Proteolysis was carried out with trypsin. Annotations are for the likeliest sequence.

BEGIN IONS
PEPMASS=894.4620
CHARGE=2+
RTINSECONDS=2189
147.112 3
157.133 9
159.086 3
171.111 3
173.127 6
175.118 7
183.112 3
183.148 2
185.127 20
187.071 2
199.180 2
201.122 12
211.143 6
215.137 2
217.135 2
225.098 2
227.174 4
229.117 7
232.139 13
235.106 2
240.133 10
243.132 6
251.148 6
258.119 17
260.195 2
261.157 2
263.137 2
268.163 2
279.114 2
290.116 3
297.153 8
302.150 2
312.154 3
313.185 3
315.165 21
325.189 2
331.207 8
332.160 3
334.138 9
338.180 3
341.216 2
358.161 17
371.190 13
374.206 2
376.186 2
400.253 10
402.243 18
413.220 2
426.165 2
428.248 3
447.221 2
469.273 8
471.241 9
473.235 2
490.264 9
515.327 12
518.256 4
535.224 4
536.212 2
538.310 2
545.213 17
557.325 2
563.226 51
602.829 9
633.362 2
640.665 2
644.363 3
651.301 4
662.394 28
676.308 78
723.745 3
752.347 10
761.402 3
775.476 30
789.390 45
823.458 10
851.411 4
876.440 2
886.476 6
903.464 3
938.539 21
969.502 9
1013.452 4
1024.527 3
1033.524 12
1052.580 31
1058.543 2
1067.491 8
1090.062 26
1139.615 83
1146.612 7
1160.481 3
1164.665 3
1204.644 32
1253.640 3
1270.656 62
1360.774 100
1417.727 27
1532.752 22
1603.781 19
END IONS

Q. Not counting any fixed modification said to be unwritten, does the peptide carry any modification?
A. Modifications to report: none.

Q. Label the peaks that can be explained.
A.
1139.62,y10
1270.66,y11
1052.58,y9
775.48,y7
662.39,y6
1417.73,y12
1532.75,y13
938.54,y8
185.13,b2
1603.78,y14
402.24,y4
232.14,y2
371.19,b4
515.33,y5
334.14,internal ADF
490.26,a5
157.13,a2
331.21,y3
175.12,y1
518.26,b5
341.22,internal LAVG

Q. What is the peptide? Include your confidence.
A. LAADFMSNYIFLAVGR
ID confidence: very high, 99%
Further peaks fit a co-eluting peptide: ISNIPVDLIFTSSLIR/2 at m/z 894.52, with b2 201.12, b3 315.17, b4 428.25, y7 823.46, y12 1360.77